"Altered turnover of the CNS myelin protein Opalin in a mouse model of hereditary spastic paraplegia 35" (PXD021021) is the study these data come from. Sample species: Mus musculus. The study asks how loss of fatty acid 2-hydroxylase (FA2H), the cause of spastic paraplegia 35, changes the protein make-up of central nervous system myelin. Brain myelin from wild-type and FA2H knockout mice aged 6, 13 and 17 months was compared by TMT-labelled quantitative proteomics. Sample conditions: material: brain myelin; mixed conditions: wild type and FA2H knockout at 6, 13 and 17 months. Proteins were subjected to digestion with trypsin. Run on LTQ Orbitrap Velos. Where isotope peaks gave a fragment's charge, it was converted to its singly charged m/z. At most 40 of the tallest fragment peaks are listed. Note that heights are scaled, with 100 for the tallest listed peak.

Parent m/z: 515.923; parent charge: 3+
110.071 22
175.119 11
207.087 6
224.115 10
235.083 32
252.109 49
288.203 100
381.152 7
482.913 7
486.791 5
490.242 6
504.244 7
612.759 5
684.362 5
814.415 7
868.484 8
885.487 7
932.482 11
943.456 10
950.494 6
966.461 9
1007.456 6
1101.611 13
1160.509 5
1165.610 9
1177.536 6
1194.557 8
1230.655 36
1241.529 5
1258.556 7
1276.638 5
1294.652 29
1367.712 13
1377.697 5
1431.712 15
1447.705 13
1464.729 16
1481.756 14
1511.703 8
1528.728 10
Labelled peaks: 175.119 -> y1, 288.203 -> y2, 1165.610 -> y7, 1294.652 -> y8, 1431.712 -> y9, 252.109 -> b2, 381.152 -> b3, 1258.556 -> b8, 1101.611 -> y7-CH4SO, 1230.655 -> y8-CH4SO, 1276.638 -> y8-H2O, 1367.712 -> y9-CH4SO, 235.083 -> b2-NH3, 1194.557 -> b8-CH4SO, 1241.529 -> b8-NH3, 224.115 -> a2, 110.071 -> imm H
Rank 1: NHEEEM(+15.99)K(+229.16)DLR, 99%
Modifications: oxidation on M6 and a TMT 6/10/11-plex tag on K7; Monoisotopic mass: 1544.7456 Da; Backbone bonds with an ion: 5 of 9; Species: Homo sapiens; Observed mass: 1544.747 Da; Order not shown by the fragments: E4-D8